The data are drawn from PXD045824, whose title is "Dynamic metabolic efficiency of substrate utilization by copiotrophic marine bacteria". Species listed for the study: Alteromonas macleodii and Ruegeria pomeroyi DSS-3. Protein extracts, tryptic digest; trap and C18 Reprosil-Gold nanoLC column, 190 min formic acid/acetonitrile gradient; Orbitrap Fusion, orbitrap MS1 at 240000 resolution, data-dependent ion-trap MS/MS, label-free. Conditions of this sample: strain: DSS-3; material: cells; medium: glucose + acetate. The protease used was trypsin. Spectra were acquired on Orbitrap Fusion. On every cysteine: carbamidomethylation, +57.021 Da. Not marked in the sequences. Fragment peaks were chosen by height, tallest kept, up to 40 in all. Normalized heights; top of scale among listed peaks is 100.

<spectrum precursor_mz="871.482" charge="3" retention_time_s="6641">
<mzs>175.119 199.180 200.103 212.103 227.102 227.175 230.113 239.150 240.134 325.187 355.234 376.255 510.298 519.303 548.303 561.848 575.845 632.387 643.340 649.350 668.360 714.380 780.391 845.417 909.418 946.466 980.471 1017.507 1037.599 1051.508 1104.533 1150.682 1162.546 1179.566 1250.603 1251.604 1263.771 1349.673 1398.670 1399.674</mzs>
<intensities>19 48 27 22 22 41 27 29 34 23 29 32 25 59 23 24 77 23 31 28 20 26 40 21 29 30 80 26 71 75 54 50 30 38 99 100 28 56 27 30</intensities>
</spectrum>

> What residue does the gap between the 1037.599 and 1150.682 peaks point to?
Spacing 113.083 -> leucine or isoleucine (L/I), residue mass 113.084.

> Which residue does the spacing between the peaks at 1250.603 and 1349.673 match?
It works out to 99.070, which fits valine (V) (residue mass 99.068).

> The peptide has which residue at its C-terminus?
That is lysine (K).

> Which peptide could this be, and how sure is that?
1. LLQKPELTNLLVAQAAEMTGDTKK (confident)

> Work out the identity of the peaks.
y12+ at 1250.60; y9+ at 980.47; b10++ at 575.85; y10+ at 1051.51; b9+ at 1037.60; b9++ at 519.30; y13+ at 1349.67; b10+ at 1150.68; a2+ at 199.18; b2+ at 227.18; y7+ at 780.39; y11+ at 1179.57; y3+ at 376.26; y11-NH3+ at 1162.55; b3+ at 355.23; y6+ at 649.35; b11+ at 1263.77; internal AQ at 200.10; b9-H2O++ at 510.30; b11++ at 632.39; y5+ at 548.30; internal PE at 227.10; internal PELTNL at 668.36
Likely also present: QTLFFSATMAPEIER [z=2] - y1+ at 175.12; b2+ at 230.11; y5+ at 643.34; y6+ at 714.38; y7+ at 845.42; y8+ at 946.47; y9+ at 1017.51; y10+ at 1104.53; y11+ at 1251.60; y12+ at 1398.67